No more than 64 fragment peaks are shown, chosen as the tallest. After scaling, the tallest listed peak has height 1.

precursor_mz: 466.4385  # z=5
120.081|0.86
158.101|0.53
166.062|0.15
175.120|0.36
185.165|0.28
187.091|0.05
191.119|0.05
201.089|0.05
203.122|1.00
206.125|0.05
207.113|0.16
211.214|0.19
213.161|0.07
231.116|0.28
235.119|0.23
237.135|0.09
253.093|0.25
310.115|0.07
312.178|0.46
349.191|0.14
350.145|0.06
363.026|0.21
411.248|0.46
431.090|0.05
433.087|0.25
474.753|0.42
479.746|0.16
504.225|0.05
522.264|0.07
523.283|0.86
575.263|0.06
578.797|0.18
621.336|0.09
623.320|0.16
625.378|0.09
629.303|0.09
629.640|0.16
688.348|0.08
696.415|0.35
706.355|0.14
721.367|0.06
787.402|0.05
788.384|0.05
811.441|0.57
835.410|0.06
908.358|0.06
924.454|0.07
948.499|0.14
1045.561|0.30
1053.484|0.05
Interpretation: MVIVHDGPSFAEPHDATIVHR - high, 99%
PTMs: none
Bond coverage: 11 of 20
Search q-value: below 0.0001
Organism: Brucella abortus
Measured neutral mass: 2327.156 Da
Peak identities: 203.122: a2, 523.283: y9(2+), 120.081: F immonium, 811.441: y7, 312.178: y2, 411.248: y3, 474.753: y8(2+), 175.120: y1, 696.415: y6, 1045.561: y9, 231.116: b2, 185.165: internal VI-CO, 253.093: internal HD, 235.119: internal PH, 578.797: y10-H2O(2+), 629.640: y17(3+) M+1, 623.320: y11(2+), 349.191: y9(3+), 948.499: y8, 237.135: internal VH, 629.303: y17(3+), 625.378: y5, 688.348: y12-NH3(2+), 310.115: internal HDG, 213.161: internal VI, 350.145: internal PHD, 201.089: internal AE, 206.125: y3(2+)

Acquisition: The sample derives from Brucella abortus. The sample: strain: 104-M; material: cells. Digestion was done with trypsin. The instrument was Q Exactive.